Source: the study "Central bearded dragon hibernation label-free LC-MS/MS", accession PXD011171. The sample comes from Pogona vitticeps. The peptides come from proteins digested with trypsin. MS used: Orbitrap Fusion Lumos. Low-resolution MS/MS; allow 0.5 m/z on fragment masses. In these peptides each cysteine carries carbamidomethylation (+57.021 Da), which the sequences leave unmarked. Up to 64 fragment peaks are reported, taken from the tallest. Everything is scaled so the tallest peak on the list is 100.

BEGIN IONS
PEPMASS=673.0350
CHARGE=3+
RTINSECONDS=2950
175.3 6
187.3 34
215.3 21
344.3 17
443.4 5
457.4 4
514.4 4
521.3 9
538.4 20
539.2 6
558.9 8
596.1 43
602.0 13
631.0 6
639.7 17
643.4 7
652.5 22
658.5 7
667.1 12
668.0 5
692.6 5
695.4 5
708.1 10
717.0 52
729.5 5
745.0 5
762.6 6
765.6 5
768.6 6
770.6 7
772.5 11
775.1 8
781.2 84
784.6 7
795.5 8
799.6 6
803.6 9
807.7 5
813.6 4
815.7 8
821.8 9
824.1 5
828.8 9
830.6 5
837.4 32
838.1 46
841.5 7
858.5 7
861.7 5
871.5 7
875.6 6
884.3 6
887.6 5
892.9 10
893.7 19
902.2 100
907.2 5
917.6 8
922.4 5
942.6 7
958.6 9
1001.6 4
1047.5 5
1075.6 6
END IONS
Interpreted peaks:
y1 +R 175.3
y7 875.6
y9 +VT 1075.6
y9^2 538.4
y10^2 +D 596.1
y11^2 +L 652.5
y12^2 +E 717.0
y13^2 +K 781.2
y14^2 +I 837.4
y14^3 558.9
y15^2 +E 902.2
y15^3 602.0
y16^2 +L 958.6
y16^3 639.7
b2 +TL 215.3
b3 +E 344.3
b4 +I 457.4
b8 942.6
y7-NH3 858.5
y12-H2O^2 708.1
a2 187.3
b9^2 or y13^3 521.3
y14-H2O^2 or y14-NH3^2 828.8
precursor-H2O^3 667.1
Peptide candidates: {"TLEIKELDVTSQESIRR": 0.99}
PTMs: none | Chemical formula: C85H149N25O31 | Error: -1.0 ppm | Share of listed intensity explained: 65% | Backbone bonds with an ion: 10 of 16 | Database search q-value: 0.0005 | Order not fixed by the main ion series: V9-T10, S11-R16